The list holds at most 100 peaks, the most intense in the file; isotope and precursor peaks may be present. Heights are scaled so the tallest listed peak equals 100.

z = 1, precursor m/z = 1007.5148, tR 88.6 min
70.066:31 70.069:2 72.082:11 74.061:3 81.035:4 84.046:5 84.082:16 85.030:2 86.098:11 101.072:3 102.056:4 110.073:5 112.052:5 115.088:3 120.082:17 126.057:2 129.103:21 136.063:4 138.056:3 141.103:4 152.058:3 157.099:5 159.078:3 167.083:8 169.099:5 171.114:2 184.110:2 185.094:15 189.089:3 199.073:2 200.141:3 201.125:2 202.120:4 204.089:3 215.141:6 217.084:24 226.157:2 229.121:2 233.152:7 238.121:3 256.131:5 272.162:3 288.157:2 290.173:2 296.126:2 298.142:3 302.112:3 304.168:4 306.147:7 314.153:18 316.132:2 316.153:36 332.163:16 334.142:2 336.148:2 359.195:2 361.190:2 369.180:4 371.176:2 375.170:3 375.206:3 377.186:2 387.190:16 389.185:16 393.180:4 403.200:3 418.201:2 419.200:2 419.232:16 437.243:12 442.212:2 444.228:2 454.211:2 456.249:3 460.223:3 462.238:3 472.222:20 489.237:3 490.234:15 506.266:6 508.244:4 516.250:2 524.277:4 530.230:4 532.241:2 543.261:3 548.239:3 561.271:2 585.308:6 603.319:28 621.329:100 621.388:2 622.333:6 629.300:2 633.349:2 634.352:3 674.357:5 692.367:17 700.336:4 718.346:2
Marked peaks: 233.152: y2+; 290.173: y3+; 437.243: y4+; 524.277: y5+; 621.329: y6+; 692.367: y7+; 217.084: b2+; 316.153: b3+; 387.190: b4+; 718.346: b7+; 215.141: y2-H2O+; 272.162: y3-H2O+; 419.232: y4-H2O+; 506.266: y5-H2O+; 603.319: y6-H2O+; 674.357: y7-H2O+; 700.336: b7-H2O+; 189.089: a2+; 288.157: a3+; 359.195: a4+; 141.103: int. AP-CO; 157.099: int. PS-CO; 159.078: int. GT; 167.083: int. PS-H2O; 169.099: int. AP; 171.114: int. VA; 185.094: int. PS; 201.125: int. EV-CO; 229.121: int. EV; 238.121: int. APS-H2O; 256.131: int. APS; 306.147: int. FGT; 314.153: int. PSF-H2O; 332.163: int. PSF; 389.185: int. PSFG; 393.180: int. SFGT; 403.200: int. APSF; 490.234: int. PSFGT; 70.066: imm(P); 72.082: imm(V); 74.061: imm(T); 84.046: imm(E-H2O); 86.098: imm(L/I); 102.056: imm(E); 120.082: imm(F); 622.333: y6+ iso1
Assignment: SEVAPSFGTL (confidence 99%)
PTMs: none; Precursor error: +10.3 ppm; Share of listed intensity explained: 72%; Cleavages seen: 7 of 9; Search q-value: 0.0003; Protein match: Nucleoporin NUP188 (NUP188, Q5SRE5); Taxon: Homo sapiens; Observed mass: 1006.508 Da; Residues whose order the peaks leave open: S1-E2, T9-L10

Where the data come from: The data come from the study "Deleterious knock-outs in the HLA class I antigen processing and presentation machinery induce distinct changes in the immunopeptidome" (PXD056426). The sample material stems from Homo sapiens. The sample: strain: HAP1; material: cultured cells; extract: HLA class I immunopeptides (W6/32 immunoprecipitation). No protease was added before measurement. Instrument = Q Exactive HF; fragmentation = HCD.